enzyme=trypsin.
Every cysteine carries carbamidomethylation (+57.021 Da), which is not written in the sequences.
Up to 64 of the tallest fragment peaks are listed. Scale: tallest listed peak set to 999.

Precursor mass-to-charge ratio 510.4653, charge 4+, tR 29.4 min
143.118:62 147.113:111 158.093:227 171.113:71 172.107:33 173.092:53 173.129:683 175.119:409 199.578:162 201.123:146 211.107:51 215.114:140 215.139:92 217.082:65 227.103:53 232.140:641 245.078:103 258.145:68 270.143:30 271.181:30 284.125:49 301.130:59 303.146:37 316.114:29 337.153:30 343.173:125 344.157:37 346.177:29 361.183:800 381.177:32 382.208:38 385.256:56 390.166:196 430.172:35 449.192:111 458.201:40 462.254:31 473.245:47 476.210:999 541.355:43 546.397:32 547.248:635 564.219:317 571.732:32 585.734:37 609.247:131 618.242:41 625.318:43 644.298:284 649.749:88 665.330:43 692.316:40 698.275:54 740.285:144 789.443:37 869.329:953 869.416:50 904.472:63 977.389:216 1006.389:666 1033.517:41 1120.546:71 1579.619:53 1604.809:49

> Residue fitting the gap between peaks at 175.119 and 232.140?
The peaks are 57.021 apart, matching glycine (G) with residue mass 57.021.

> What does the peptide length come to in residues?
Peptide length = 16 residues.

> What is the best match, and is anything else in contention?
- YRCEMEHYEPPADEGR (prob. 99%)

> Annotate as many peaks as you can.
476.21 (y4), 869.33 (b6), 361.18 (y3), 1006.39 (b7), 232.14 (y2), 547.25 (y5), 175.12 (y1), 644.30 (y6), 158.09 (y1-NH3), 390.17 (int. YEP), 740.29 (b5), 215.11 (y2-NH3), 609.25 (b4), 343.17 (y3-H2O), 245.08 (int. DE), 649.75 (b9++), 217.08 (int. DE-CO), 301.13 (int. HY), 698.28 (b10++), 227.10 (int. EP), 284.13 (int. PAD), 458.20 (y4-H2O), 303.15 (b2-NH3), 344.16 (y3-NH3), 430.17 (int. EHY), 381.18 (int. PPAD), 316.11 (int. ADE)

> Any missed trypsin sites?
The number of missed sites is 1: after R2.

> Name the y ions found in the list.
y1, y2, y3, y4, y5 and y6.

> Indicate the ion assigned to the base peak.
The annotation at m/z 476.210 is y4, which stands for the last 4 residues (DEGR), charge 1+.

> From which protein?
High mobility group B1 (HMGB1, Q6RYS1), residues 70 to 85.